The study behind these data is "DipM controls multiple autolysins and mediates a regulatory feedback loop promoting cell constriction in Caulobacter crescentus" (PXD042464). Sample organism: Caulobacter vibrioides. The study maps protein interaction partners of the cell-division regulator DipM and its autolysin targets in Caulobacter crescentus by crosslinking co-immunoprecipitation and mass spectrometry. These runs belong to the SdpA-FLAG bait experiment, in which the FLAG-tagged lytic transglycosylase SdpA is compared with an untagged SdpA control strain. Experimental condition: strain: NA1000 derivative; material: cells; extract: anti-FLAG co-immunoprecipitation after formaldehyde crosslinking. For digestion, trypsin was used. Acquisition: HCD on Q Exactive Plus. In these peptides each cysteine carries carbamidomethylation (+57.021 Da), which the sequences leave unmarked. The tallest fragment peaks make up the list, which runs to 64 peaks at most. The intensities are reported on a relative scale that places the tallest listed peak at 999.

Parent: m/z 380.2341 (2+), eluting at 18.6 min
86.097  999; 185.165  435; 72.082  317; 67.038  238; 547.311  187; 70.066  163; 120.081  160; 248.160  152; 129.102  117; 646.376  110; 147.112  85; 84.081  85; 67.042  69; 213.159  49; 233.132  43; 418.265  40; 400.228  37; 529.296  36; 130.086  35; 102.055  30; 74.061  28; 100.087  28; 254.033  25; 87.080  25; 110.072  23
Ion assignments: 72.082 [V immonium]; 74.061 [T immonium]; 84.081 [K-NH3 immonium]; 86.097 [L/I immonium]; 102.055 [E immonium]; 129.102 [y1-H2O]; 130.086 [y1-NH3]; 147.112 [y1]; 185.165 [a2]; 213.159 [b2]; 248.160 [y2]; 418.265 [y4]; 529.296 [y5-H2O]; 547.311 [y5]; 646.376 [y6]
Top candidate: LVEGLTK
Confidence in the match: 99%
Molecular formula: C34H62N8O11
Precursor mass error: -0.2 ppm
Explained intensity: 77%
Bond coverage: 5 of 6
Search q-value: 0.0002
Protein: Large ribosomal subunit protein uL2 (rplB, B8H4D7)
Protein positions: 33-39
Taxon: Caulobacter vibrioides
Measured neutral mass: 758.454 Da
Order not fixed by the main ion series: G4-L5